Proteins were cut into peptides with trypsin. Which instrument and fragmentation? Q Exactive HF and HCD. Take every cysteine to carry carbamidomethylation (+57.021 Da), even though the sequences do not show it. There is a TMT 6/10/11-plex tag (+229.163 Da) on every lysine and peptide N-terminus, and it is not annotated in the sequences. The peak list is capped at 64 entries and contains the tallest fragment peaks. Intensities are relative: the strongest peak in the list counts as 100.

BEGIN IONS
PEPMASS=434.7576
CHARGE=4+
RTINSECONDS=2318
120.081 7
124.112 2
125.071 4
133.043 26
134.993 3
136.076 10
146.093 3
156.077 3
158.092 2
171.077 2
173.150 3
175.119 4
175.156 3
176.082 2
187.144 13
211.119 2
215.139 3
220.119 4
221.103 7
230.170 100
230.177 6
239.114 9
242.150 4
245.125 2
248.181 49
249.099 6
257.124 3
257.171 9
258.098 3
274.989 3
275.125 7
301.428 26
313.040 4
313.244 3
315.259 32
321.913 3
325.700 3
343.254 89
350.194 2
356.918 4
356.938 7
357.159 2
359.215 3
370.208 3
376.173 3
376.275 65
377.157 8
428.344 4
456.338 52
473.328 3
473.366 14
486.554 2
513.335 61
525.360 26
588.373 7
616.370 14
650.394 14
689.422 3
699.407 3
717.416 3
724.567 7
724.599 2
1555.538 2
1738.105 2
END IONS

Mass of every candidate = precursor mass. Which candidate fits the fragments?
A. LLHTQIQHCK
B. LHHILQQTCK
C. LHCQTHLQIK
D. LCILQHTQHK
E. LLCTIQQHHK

Option E. Series b and y, matched ions: 3 for A, 2 for B, 2 for C, 5 for D and 9 for E.

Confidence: 0.99
Matched peaks:
376.275 → y1
513.335 → y2
257.171 → y2++
650.394 → y3
325.700 → y3++
343.254 → b1
456.338 → b2
616.370 → b3
717.416 → b4
699.407 → b4-H2O
315.259 → a1
428.344 → a2
588.373 → a3
689.422 → a4
187.144 → internal TI-CO
215.139 → internal TI
242.150 → internal IQ
257.124 → internal QQ
275.125 → internal HH
370.208 → internal IQQ
133.043 → immonium C(cam)
230.170 → cleaved tag